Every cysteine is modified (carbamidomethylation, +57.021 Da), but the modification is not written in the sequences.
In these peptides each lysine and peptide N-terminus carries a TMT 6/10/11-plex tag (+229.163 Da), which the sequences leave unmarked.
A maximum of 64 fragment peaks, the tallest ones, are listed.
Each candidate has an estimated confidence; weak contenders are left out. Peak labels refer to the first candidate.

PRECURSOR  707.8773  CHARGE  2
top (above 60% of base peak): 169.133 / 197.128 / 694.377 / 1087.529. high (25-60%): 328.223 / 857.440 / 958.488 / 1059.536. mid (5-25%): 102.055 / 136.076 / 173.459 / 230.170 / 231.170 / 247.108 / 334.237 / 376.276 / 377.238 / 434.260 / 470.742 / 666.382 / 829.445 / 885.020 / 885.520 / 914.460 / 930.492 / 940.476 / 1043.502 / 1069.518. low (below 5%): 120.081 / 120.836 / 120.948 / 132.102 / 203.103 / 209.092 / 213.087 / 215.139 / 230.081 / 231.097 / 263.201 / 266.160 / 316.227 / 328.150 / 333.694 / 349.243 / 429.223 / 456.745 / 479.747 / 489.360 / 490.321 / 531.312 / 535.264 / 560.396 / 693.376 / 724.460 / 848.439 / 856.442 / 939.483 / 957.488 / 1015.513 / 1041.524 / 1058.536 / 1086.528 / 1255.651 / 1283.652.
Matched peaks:
132.102 → y1
231.170 → y2
328.223 → y3
377.238 → b1
434.260 → b2
531.312 → b3
694.377 → b4
857.440 → b5
958.488 → b6
1087.529 → b7
1283.652 → b9
940.476 → b6-H2O
1069.518 → b7-H2O
349.243 → a1
666.382 → a4
829.445 → a5
930.492 → a6
1059.536 → a7
1255.651 → a9
169.133 → internal PV-CO
197.128 → internal PV
203.103 → internal TE-CO
213.087 → internal TE-H2O
231.097 → internal TE
328.150 → internal TEP
102.055 → Imm-E
120.081 → Imm-F
136.076 → Imm-Y
230.170 → intact tag
Shortlist:
#1 FGPYYTEPVI (confidence 99%)
PTMs: only the fixed ones
Calculated mass: 1413.7383 Da
Precursor error: +1.2 ppm
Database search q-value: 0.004
Species: Homo sapiens
Residues the ladder does not order: none

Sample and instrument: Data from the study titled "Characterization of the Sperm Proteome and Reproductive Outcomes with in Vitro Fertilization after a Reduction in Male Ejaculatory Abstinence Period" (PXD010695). The biological source of the sample is Homo sapiens. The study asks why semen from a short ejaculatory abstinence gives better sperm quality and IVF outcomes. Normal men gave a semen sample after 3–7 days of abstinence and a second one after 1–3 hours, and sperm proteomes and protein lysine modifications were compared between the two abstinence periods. Conditions of this sample: material: sperm from semen; clinical group: normal. Protease used: trypsin. Data were collected with HCD fragmentation on Orbitrap Fusion.